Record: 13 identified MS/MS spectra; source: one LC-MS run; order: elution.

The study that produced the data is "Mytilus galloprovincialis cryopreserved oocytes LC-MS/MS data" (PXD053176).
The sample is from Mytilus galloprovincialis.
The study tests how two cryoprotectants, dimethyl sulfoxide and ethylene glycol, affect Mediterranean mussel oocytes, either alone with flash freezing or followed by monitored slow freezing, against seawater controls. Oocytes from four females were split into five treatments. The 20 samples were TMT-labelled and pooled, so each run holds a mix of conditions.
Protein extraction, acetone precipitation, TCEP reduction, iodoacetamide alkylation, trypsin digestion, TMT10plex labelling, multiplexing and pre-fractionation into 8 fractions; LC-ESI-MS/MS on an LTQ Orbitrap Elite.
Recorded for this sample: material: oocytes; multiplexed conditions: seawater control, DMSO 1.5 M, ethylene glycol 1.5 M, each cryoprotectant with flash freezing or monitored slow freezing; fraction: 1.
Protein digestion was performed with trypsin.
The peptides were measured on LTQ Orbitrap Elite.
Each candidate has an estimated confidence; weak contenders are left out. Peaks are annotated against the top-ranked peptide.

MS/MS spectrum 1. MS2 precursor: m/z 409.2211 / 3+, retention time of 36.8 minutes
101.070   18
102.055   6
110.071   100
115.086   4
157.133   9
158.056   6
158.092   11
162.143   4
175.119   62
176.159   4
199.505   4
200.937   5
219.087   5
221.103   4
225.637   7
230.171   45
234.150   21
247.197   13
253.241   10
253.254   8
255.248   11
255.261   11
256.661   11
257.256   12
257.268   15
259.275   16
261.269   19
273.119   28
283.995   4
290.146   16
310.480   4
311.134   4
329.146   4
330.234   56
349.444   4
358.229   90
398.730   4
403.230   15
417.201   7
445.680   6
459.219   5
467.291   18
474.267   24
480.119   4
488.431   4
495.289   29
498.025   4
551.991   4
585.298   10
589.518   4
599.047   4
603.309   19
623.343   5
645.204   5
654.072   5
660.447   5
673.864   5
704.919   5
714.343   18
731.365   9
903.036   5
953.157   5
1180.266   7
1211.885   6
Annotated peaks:
175.119: y1
290.146: y2
403.230: y3
474.267: y4
603.309: y5
731.365: y6
358.229: b1
495.289: b2
623.343: b3
158.092: y1-NH3
273.119: y2-NH3
585.298: y5-H2O
714.343: y6-NH3
330.234: a1
467.291: a2
311.134: int(QEA-H2O)
329.146: int(QEA)
101.070: imm. Q
102.055: imm. E
110.071: imm. H
230.171: whole tag
Rank 1: (tmt)-QHQEAIDR
How sure: 0.99
Calculated monoisotopic mass: 1224.6414 Da | Share of listed intensity explained: 66% | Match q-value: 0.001

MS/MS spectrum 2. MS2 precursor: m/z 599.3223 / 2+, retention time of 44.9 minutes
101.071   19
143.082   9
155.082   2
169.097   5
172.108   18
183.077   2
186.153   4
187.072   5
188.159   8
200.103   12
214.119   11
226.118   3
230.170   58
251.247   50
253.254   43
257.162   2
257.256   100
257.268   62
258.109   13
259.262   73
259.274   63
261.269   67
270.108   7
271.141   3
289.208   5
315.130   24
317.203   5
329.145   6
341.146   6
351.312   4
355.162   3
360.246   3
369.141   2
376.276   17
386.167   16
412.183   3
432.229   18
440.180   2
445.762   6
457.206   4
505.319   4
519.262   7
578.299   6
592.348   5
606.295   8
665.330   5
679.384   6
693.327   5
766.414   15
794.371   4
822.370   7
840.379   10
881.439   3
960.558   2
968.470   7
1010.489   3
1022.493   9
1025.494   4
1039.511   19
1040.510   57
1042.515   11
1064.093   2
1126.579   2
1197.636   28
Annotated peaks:
376.276: y1
505.319: y2
592.348: y3
679.384: y4
766.414: y5
881.439: y6
317.203: b1
432.229: b2
519.262: b3
606.295: b4
693.327: b5
822.370: b6
289.208: a1
578.299: a4
665.330: a5
794.371: a6
1197.636: parent
230.170: whole tag
Rank 1: (tmt)-SDSSSEK(tmt)
How sure: 0.90
Calculated monoisotopic mass: 1196.6290 Da | Share of listed intensity explained: 21% | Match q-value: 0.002

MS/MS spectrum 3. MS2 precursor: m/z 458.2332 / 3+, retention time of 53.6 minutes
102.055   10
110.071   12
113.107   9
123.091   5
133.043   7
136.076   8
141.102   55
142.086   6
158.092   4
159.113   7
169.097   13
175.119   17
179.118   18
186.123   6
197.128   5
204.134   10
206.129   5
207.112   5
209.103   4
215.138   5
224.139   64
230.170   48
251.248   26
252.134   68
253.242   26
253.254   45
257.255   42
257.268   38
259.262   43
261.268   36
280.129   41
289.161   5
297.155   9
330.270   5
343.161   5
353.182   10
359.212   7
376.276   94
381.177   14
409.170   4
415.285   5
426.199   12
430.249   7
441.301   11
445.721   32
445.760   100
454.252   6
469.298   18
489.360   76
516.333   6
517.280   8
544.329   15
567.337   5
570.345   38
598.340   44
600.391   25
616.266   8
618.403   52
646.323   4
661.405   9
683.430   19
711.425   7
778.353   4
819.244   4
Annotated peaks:
175.119: y1
454.252: y4
567.337: y5
359.212: b1
430.249: b2
517.280: b3
646.323: b4
158.092: y1-NH3
102.055: imm. E
110.071: imm. H
133.043: imm. C(cam)
230.170: whole tag
Rank 1: (tmt)-EASEC(cam)LAHAR
How sure: 0.90
Calculated monoisotopic mass: 1371.6768 Da | Share of listed intensity explained: 10% | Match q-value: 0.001

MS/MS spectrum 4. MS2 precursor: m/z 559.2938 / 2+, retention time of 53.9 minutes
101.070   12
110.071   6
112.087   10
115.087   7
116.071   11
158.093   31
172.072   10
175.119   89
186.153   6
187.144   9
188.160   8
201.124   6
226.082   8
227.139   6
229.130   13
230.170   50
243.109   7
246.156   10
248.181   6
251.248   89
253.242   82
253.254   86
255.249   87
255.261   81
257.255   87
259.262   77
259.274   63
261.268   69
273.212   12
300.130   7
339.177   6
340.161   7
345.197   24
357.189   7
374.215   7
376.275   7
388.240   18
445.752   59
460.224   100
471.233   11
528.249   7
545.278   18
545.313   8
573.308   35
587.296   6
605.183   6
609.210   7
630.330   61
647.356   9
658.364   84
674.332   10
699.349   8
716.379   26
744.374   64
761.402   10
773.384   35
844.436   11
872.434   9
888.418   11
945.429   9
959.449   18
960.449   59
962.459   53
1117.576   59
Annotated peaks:
175.119: y1
246.156: y2
374.215: y3
545.278: y5
658.364: y6
773.384: y7
345.197: b1
460.224: b2
573.308: b3
630.330: b4
744.374: b5
872.434: b6
158.093: y1-NH3
229.130: y2-NH3
357.189: y3-NH3
471.233: y4-NH3
528.249: y5-NH3
545.313: a3
716.379: a5
844.436: a6
1117.576: parent
300.130: int(GNQ)
101.070: imm. Q
112.087: imm. R-NH3
230.170: whole tag
Rank 1: (tmt)-DDIGNQAR
How sure: 0.99
Calculated monoisotopic mass: 1116.5726 Da | Share of listed intensity explained: 41% | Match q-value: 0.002

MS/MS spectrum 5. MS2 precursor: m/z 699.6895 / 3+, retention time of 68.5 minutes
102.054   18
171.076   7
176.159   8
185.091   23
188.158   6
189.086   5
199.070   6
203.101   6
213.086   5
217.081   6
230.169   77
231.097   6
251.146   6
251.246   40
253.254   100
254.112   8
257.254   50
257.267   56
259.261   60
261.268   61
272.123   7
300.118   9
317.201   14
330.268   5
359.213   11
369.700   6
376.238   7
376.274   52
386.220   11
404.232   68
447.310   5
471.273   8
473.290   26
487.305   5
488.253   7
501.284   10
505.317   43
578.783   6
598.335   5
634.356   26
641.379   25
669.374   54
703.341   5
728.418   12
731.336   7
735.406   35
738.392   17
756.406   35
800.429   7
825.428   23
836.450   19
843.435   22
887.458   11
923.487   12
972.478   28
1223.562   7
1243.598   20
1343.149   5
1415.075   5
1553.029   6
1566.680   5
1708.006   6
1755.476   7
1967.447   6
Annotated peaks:
376.274: y1
505.317: y2
634.356: y3
735.406: y4
836.450: y5
923.487: y6
317.201: b1
404.232: b2
501.284: b3
598.335: b4
669.374: b5
756.406: b6
843.435: b7
972.478: b8
487.305: y2-H2O
386.220: b2-H2O
738.392: b6-H2O
825.428: b7-H2O
1243.598: b11-H2O
376.238: a2
473.290: a3
641.379: a5
171.076: int(TS-H2O)
185.091: int(SP)
189.086: int(TS)
199.070: int(SE-H2O)
203.101: int(TT)
213.086: int(ET-H2O)
217.081: int(SE)
231.097: int(ET)
102.054: imm. E
230.169: whole tag
Rank 1: (tmt)-SSPPASSETTSTTEEK(tmt)
How sure: 0.99
Calculated monoisotopic mass: 2096.0527 Da | Share of listed intensity explained: 57% | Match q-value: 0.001

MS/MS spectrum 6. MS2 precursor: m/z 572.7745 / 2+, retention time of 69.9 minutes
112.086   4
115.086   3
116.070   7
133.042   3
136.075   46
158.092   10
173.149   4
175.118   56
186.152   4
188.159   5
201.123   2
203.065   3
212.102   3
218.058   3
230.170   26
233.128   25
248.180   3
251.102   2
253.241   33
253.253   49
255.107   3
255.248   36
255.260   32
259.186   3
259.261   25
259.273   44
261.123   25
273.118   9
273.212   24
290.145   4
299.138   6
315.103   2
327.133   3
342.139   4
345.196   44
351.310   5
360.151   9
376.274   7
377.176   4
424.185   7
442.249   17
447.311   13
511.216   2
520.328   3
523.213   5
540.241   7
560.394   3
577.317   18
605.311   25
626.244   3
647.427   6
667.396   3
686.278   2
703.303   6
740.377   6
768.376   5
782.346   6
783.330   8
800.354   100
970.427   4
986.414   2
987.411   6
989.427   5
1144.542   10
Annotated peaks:
175.118: y1
290.145: y2
377.176: y3
540.241: y4
703.303: y5
800.354: y6
345.196: b1
442.249: b2
605.311: b3
768.376: b4
970.427: b6
158.092: y1-NH3
273.118: y2-NH3
360.151: y3-NH3
523.213: y4-NH3
686.278: y5-NH3
782.346: y6-H2O
783.330: y6-NH3
577.317: a3
740.377: a4
1144.542: parent
203.065: int(SD)
233.128: int(PY-CO)
251.102: int(YS)
261.123: int(PY)
299.138: int(YY-CO)
327.133: int(YY)
424.185: int(PYY)
511.216: int(PYYS)
626.244: int(PYYSD)
112.086: imm. R-NH3
136.075: imm. Y
230.170: whole tag
Rank 1: (tmt)-DPYYSDR
How sure: 0.99
Calculated monoisotopic mass: 1143.5399 Da | Share of listed intensity explained: 60% | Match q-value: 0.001

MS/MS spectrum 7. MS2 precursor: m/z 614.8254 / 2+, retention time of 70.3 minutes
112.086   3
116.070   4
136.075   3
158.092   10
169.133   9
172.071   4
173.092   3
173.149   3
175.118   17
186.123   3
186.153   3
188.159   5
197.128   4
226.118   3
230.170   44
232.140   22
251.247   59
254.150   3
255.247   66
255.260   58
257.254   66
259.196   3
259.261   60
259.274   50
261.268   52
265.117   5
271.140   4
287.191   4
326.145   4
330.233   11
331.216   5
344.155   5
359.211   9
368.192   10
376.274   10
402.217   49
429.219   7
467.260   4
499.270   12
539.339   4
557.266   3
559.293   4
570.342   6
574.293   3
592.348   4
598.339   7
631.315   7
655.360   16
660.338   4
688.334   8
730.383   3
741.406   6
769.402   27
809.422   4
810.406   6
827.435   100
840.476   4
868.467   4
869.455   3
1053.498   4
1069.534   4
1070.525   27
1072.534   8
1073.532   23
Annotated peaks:
175.118: y1
232.140: y2
574.293: y5
631.315: y6
730.383: y7
827.435: y8
287.191: b1
402.217: b2
499.270: b3
598.339: b4
655.360: b5
769.402: b6
868.467: b7
158.092: y1-NH3
344.155: y3-NH3
557.266: y5-NH3
809.422: y8-H2O
810.406: y8-NH3
259.196: a1
570.342: a4
741.406: a6
840.476: a7
254.150: int(PVG)
271.140: int(VGN)
368.192: int(PVGN)
467.260: int(PVGNV)
112.086: imm. R-NH3
230.170: whole tag
Rank 1: (tmt)-GDPVGNVEGR
How sure: 0.99
Calculated monoisotopic mass: 1227.6411 Da | Share of listed intensity explained: 39% | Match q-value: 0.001

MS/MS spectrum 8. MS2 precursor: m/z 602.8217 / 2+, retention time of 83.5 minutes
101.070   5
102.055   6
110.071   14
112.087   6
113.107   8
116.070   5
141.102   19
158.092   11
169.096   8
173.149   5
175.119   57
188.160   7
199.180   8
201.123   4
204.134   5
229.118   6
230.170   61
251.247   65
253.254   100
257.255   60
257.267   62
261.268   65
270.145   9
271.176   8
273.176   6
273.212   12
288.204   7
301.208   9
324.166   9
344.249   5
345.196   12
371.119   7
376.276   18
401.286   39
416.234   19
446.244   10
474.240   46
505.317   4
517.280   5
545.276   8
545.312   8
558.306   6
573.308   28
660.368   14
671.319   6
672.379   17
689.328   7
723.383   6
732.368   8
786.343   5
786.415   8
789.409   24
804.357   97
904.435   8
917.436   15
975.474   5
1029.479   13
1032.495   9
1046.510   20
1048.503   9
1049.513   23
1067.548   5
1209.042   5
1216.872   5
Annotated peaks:
175.119: y1
288.204: y2
401.286: y3
660.368: y6
789.409: y7
904.435: y8
301.208: b1
416.234: b2
545.276: b3
689.328: b5
804.357: b6
917.436: b7
158.092: y1-NH3
271.176: y2-NH3
671.319: b5-H2O
786.343: b6-H2O
273.212: a1
517.280: a3
102.055: imm. E
112.087: imm. R-NH3
230.170: whole tag
Rank 1: (tmt)-ADEGSDLIR
How sure: 0.99
Calculated monoisotopic mass: 1203.6298 Da | Share of listed intensity explained: 36% | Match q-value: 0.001

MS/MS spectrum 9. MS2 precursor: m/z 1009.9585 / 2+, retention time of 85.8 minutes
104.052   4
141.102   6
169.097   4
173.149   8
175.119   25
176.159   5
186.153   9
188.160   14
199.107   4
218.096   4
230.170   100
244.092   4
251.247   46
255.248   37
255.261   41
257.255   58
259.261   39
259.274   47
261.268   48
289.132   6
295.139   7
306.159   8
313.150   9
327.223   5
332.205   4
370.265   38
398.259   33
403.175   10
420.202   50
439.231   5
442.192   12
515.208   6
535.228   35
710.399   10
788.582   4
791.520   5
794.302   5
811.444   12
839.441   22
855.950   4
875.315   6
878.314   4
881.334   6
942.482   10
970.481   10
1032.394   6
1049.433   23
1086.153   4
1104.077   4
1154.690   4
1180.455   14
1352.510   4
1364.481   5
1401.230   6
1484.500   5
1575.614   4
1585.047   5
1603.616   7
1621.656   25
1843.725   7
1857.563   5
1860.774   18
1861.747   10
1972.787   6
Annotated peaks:
175.119: y1
306.159: y2
420.202: y3
535.228: y4
794.302: y7
881.334: y8
1049.433: y10
1180.455: y11
1621.656: y15
327.223: b1
398.259: b2
710.399: b5
839.441: b6
970.481: b7
289.132: y2-NH3
403.175: y3-NH3
1032.394: y10-NH3
1603.616: y15-H2O
370.265: a2
811.444: a6
295.139: int(PTN-H2O)
313.150: int(PTN)
442.192: int(PTNE)
515.208: int(PASGSD)
104.052: imm. M
230.170: whole tag
Rank 1: (tmt)-PAPTNEMPASGSDDNMR
How sure: 0.99
Calculated monoisotopic mass: 2017.9036 Da | Share of listed intensity explained: 49% | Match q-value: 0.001

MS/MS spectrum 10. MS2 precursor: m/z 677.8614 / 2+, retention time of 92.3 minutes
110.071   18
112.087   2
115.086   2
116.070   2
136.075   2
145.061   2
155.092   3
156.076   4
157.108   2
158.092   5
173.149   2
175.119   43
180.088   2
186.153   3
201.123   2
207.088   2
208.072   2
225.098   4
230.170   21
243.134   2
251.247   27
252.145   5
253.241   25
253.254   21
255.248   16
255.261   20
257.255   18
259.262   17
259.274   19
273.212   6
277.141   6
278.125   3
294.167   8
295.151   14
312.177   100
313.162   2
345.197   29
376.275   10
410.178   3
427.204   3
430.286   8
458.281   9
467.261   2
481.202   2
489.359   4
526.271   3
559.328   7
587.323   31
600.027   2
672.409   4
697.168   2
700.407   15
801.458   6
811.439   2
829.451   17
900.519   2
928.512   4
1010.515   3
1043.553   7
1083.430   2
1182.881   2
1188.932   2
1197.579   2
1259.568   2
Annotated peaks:
175.119: y1
312.177: y2
427.204: y3
526.271: y4
345.197: b1
458.281: b2
587.323: b3
700.407: b4
829.451: b5
928.512: b6
1043.553: b7
157.108: y1-H2O
158.092: y1-NH3
294.167: y2-H2O
295.151: y2-NH3
410.178: y3-NH3
811.439: b5-H2O
430.286: a2
559.328: a3
672.409: a4
801.458: a5
900.519: a6
243.134: int(IE)
481.202: int(EVDH)
110.071: imm. H
112.087: imm. R-NH3
230.170: whole tag
Rank 1: (tmt)-DIELEVDHR
How sure: 0.99
Calculated monoisotopic mass: 1353.7091 Da | Share of listed intensity explained: 59% | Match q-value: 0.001

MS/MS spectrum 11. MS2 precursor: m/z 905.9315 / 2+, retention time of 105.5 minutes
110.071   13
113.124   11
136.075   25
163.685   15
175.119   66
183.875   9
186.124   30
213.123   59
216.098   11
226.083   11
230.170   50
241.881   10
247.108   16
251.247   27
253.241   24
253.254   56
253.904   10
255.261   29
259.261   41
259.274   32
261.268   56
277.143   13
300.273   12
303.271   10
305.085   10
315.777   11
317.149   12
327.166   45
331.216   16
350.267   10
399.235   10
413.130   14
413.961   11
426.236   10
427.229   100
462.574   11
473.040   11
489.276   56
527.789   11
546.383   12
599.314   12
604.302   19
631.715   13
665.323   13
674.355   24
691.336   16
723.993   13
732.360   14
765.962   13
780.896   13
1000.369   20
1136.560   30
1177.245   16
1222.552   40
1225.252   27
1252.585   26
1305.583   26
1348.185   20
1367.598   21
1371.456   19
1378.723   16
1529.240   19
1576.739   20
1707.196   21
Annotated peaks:
175.119: y1
489.276: y4
604.302: y5
691.336: y6
1222.552: y11
213.123: b2
327.166: b3
426.236: b4
1367.598: y12-H2O
136.075: imm. Y
Rank 1: (ac)-AVNVYSTNQTSDNLSR
How sure: 0.99
Calculated monoisotopic mass: 1809.8493 Da | Share of listed intensity explained: 24% | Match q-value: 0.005

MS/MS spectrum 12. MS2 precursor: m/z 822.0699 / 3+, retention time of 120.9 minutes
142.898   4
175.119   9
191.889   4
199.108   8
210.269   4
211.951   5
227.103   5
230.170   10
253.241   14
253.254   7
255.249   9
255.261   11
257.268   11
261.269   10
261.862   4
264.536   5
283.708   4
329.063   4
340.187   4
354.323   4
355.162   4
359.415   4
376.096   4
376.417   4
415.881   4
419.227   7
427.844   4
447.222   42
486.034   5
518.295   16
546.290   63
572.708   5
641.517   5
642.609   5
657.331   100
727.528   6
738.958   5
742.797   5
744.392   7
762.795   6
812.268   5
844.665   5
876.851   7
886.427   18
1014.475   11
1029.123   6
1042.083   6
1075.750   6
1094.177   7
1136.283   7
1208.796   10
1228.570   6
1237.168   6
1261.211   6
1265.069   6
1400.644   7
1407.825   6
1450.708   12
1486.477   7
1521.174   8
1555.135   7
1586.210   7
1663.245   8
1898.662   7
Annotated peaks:
175.119: y1
657.331: y5
447.222: b2
546.290: b3
886.427: b6
1450.708: b11
419.227: a2
518.295: a3
199.108: int(PE-CO)
227.103: int(PE)
340.187: int(PLE)
355.162: int(PEQ)
230.170: whole tag
Rank 1: (tmt)-GC(cam)VPENQPPLEELDPEQQR
How sure: 0.90
Calculated monoisotopic mass: 2463.1903 Da | Share of listed intensity explained: 48% | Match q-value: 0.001

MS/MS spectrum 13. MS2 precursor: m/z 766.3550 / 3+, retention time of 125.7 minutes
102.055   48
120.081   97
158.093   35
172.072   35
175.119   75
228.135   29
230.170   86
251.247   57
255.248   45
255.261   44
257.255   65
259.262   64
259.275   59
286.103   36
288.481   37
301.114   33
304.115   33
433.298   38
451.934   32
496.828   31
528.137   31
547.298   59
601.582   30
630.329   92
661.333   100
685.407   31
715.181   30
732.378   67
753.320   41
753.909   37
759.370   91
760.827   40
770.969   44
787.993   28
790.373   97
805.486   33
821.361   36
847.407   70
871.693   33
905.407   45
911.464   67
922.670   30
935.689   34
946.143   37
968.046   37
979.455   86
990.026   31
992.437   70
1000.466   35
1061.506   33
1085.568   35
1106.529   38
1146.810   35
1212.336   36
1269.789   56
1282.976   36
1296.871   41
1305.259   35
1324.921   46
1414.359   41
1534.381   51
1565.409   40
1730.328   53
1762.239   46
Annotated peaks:
175.119: y1
547.298: y5
732.378: y7
847.407: y8
1061.506: y10
630.329: b4
759.370: b5
158.093: y1-NH3
301.114: int(DGQ)
102.055: imm. E
120.081: imm. F
230.170: whole tag
Rank 1: (tmt)-IDGDEFSNEDVDGQPGAFR
How sure: 0.90
Calculated monoisotopic mass: 2296.0447 Da | Share of listed intensity explained: 26% | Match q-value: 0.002